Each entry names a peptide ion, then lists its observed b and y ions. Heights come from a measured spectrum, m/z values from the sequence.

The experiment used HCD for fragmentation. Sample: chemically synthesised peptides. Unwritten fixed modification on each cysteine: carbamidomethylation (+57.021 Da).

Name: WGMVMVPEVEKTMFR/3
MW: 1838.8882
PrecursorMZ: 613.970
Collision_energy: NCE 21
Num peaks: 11
175.1190 8 y1
244.1080 43 b2
375.1485 37 b3
474.2169 21 b4
568.7921 41 y9^2
618.3263 30 y10^2
683.8465 96 y11^2
733.3807 100 y12^2
798.9009 64 y13^2
827.4117 66 y14^2
1136.5769 8 y9

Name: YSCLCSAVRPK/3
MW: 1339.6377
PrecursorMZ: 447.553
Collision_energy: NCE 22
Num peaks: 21
147.1128 1 y1
200.6370 1 y3^2
244.1656 4 y2
250.1712 1 y4^2
251.1026 17 b2
285.6897 3 y5^2
329.2057 3 y6^2
400.2667 6 y3
409.2211 10 y7^2
411.1333 4 b3
465.7631 16 y8^2
499.3351 15 y4
524.2173 4 b4
545.7784 68 y9^2
570.3722 10 y5
589.2944 100 y10^2
657.4042 17 y6
684.2480 2 b5
771.2800 1 b6
817.4349 8 y7
930.5189 3 y8

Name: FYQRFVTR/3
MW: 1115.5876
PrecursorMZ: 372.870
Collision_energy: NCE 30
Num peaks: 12
175.1190 18 y1
261.6554 1 y4^2
276.1666 7 y2
298.1530 1 b4^2
311.1390 1 b2
339.7059 5 y5^2
375.2350 6 y3
403.7352 50 y6^2
485.2669 100 y7^2
522.3035 12 y4
595.2987 2 b4
678.4045 1 y5

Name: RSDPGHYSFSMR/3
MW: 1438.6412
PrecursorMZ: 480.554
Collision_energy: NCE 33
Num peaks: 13
175.1190 26 y1
325.6539 25 b6^2
359.1674 100 b3
393.1915 10 y3
464.2107 22 y7^2
492.7214 7 y8^2
513.2416 55 b5
540.2599 18 y4
541.2478 25 y9^2
627.2919 72 y5
650.3005 18 b6
790.3552 63 y6
984.4356 8 y8

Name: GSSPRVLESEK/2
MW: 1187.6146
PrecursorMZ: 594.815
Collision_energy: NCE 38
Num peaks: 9
145.0608 12 b2
147.1128 100 y1
363.1874 35 y3
605.3141 15 y5
697.3992 18 b7
826.4418 63 b8
913.4738 36 b9
957.5364 16 y8
1042.5164 51 b10